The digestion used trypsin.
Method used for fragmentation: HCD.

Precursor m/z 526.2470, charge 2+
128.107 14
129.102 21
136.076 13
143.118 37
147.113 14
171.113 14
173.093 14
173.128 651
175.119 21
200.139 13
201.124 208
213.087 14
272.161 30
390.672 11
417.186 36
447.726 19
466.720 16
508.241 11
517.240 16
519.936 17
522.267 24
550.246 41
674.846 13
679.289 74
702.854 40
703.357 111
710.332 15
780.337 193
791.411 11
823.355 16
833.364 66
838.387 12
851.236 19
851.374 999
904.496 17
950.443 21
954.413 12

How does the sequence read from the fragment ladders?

For the precursor at m/z 526.2470 in charge state 2+, the neutral mass is 1050.479 Da.

From a start of water plus a proton (19.018), the y ions read from the C-terminal end:
y1 175.119: +156.101 = R
y3 550.246: +375.127 = possibly C(+125.05) + F (order not shown)
y4 679.289: +129.043 = E
y5 780.337: +101.048 = T
y6 851.374: +71.037 = A
y7 950.443: +99.069 = V
Delta mass, final y ion to intact peptide (MH+): 101.04 = T

b ions read from the N-terminal end; the starting point is a proton (1.007):
b2 201.124: +200.117 = possibly L/I + S, or T + V (order not shown)
b3 272.161: +71.037 = A

Sequence with mass gaps: TVATE[375.127]R.

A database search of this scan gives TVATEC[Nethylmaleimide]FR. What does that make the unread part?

The gap of 375.127 is C[Nethylmaleimide]F, calculated 375.125.
Calculated mass 1050.480 Da; observed 1050.479 Da.

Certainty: near certain
Ions assigned:
- 175.119: y1
- 550.246: y3
- 679.289: y4
- 780.337: y5
- 390.672: y5 2+
- 851.374: y6
- 950.443: y7
- 201.124: b2
- 272.161: b3
- 833.364: y6-H2O
- 417.186: y6-H2O 2+
- 466.720: y7-H2O 2+
- 173.128: a2
- 517.240: precursor-H2O 2+
- 143.118: int VA-CO
- 171.113: int VA
- 173.093: int AT